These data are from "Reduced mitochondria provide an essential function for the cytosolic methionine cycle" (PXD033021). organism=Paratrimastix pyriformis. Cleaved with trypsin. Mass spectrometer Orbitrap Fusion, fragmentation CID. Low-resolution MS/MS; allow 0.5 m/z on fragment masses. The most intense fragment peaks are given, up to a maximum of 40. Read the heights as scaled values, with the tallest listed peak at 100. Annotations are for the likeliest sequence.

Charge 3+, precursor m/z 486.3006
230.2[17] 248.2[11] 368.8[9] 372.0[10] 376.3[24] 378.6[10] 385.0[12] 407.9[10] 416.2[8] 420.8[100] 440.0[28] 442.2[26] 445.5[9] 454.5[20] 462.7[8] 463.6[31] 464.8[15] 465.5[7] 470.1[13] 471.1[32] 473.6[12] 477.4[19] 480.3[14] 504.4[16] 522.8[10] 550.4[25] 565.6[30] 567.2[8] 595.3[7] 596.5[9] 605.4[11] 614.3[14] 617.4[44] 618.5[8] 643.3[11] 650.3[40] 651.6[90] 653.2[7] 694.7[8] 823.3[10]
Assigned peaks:
376.3  y1
504.4  y2
617.4  y3
596.5  b3
420.8  b5²⁺
477.4  b6²⁺
618.5  y3 13C
Ranked matches:
- (+229.16)-LRPEDLQK(+229.16), firm
Theoretical neutral mass: 1455.8815 Da
Intensity explained: 28%
Bond coverage: 4 of 7
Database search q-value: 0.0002
Source protein: E3 ubiquitin-protein ligase (PAPYR_5673, A0ABQ8UGX6)
Order not shown by the fragments: L1-P3, E4-D5